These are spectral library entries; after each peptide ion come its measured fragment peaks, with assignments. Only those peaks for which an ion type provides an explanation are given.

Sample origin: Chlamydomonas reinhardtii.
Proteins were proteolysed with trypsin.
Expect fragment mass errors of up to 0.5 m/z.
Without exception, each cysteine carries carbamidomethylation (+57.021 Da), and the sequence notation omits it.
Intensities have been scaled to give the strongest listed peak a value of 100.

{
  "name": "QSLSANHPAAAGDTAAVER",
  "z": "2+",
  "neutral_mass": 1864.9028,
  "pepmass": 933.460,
  "moz": [474.24, 646.41, 647.38, 690.47, 720.48, 721.36, 722.41, 738.37, 739.32, 769.52, 818.47, 826.15, 888.50, 889.53, 924.84, 960.49, 961.59, 1031.56, 1032.58, 1110.66, 1128.64, 1129.66, 1202.59, 1203.65, 1204.65, 1220.63, 1221.59, 1265.74, 1266.79, 1674.78, 1675.81],
  "relInt": [3, 29, 6, 3, 7, 32, 5, 11, 2, 8, 13, 9, 3, 15, 100, 15, 3, 9, 5, 2, 87, 35, 3, 19, 5, 6, 2, 11, 4, 7, 3],
  "label": ["y4", "y6", "y6+i", "y14²⁺", "b7-H2O", "b7-NH3", "b7-NH3+i", "b7", "b7+i", "y16²⁺", "y8 or b8-NH3", "y17²⁺", "b9-H2O", "y9", "p-H2O²⁺", "y10", "y10+i", "y11", "y11+i", "y12-H2O", "y12", "y12+i", "b13-H2O", "b13-NH3", "b13-NH3+i", "b13", "b13+i", "y13", "y13+i", "b18-NH3", "b18-NH3+i"]
}
Estimated probability: 99%

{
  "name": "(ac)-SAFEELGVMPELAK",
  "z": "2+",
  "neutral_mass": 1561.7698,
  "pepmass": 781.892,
  "moz": [348.18, 477.14, 557.35, 558.30, 606.23, 607.28, 688.46, 689.45, 701.38, 719.40, 720.40, 758.50, 844.53, 845.49, 857.55, 875.49, 876.47, 957.70, 958.72, 1006.52, 1007.54, 1086.66, 1416.64],
  "relInt": [5, 8, 100, 19, 29, 5, 100, 30, 8, 41, 11, 15, 71, 23, 5, 97, 31, 17, 6, 56, 20, 7, 5],
  "label": ["b3", "b4", "y5", "y5+i", "b5", "b5+i", "y6", "y6+i", "b6-H2O", "b6", "b6+i", "b7-H2O", "y8", "y8+i", "b8-H2O", "b8", "b8+i", "y9", "y9+i", "b9", "b9+i", "y10", "b13"]
}
Estimated probability: 99%

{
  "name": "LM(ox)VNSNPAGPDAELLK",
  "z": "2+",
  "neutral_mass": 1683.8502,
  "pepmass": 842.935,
  "moz": [573.41, 657.47, 675.30, 755.56, 785.49, 824.46, 825.36, 834.06, 913.65, 1010.64, 1011.63, 1124.69, 1125.65, 1211.68, 1325.77, 1326.73, 1424.85],
  "relInt": [11, 18, 22, 9, 23, 14, 34, 24, 13, 100, 48, 16, 10, 12, 12, 8, 15],
  "label": ["y5", "b6-H2O", "b6", "b7-NH3", "y7", "y8-H2O", "b8-H2O or y8-NH3", "p-H2O²⁺", "y9", "y10", "y10+i", "y11", "y11+i", "y12", "y13", "y13+i", "y14"]
}
Estimated probability: 99%